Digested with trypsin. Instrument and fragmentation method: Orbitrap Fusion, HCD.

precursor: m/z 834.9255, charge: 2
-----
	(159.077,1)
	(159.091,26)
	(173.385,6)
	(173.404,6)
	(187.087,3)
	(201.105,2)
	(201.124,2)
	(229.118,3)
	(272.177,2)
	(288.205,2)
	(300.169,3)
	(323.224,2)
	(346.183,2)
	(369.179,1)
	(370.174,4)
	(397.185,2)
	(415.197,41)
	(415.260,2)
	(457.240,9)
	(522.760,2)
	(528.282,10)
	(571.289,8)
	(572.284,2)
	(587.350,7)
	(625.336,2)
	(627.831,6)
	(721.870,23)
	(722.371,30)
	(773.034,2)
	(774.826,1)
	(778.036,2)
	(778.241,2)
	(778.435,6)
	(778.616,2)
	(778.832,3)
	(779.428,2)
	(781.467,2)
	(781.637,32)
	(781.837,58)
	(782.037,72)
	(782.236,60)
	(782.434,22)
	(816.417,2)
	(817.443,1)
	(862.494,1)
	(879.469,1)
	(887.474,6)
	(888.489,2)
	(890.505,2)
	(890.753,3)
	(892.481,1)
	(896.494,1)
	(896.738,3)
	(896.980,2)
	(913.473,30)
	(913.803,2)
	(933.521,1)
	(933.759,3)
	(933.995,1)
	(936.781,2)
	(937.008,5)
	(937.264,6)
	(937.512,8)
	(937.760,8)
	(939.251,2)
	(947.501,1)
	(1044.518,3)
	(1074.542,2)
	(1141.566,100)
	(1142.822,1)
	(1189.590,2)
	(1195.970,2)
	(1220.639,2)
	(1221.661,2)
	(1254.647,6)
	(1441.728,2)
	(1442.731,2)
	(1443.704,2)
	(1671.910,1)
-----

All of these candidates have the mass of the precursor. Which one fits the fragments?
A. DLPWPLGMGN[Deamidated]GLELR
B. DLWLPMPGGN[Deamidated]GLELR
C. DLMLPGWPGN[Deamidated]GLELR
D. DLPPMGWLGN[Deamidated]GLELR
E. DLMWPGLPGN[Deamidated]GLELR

Result: B, DLWLPMPGGN[Deamidated]GLELR. The b and y ions that match come to 3 for A, 15 for B, 3 for C, 3 for D and 3 for E.

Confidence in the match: probable
Explained peaks: 159.09 [imm(W)], 201.12 [a2], 229.12 [b2], 288.21 [y2], 397.19 [b3-H2O], 415.20 [b3], 457.24 [y9(2+)], 522.76 [y10(2+)], 528.28 [b4], 571.29 [y11(2+)], 587.35 [y5], 625.34 [b5], 627.83 [y12(2+)], 816.42 [y8], 913.47 [y9], 1044.52 [y10], 1141.57 [y11], 1254.65 [y12]